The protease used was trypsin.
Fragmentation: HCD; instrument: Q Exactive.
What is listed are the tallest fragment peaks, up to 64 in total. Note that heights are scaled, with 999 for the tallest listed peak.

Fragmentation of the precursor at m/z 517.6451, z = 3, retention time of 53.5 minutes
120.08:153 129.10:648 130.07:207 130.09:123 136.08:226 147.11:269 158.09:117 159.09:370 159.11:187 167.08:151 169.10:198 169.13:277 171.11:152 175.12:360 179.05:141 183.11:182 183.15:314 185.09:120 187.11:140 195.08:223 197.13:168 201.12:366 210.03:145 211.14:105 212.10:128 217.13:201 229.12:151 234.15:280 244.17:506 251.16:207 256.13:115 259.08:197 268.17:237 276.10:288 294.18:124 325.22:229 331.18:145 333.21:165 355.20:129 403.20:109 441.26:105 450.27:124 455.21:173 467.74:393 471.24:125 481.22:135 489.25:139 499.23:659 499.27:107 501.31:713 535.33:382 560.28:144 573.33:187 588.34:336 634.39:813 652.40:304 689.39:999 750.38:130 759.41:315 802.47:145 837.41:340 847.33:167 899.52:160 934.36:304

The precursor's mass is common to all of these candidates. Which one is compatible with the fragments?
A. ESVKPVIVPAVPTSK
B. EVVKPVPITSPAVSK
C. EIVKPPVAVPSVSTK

B, EVVKPVPITSPAVSK.

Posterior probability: 99%
Marked peaks:
| m/z | ion |
|---|---|
| 129.10 | y1-18 |
| 130.09 | y1-17 |
| 147.11 | y1 |
| 201.12 | a2 |
| 229.12 | b2 |
| 234.15 | y2 |
| 251.16 | y5^2 |
| 256.13 | int. SPA |
| 268.17 | b5-18^2 |
| 294.18 | int. PVP |
| 325.22 | int. VKP |
| 333.21 | y3 |
| 355.20 | int. SPAV |
| 441.26 | y9-18^2 |
| 450.27 | y9^2 |
| 501.31 | y5 |
| 535.33 | b5-18 |
| 588.34 | y6 |
| 634.39 | b6-18 |
| 652.40 | b6 |
| 689.39 | y7 |
| 802.47 | y8 |
| 899.52 | y9 |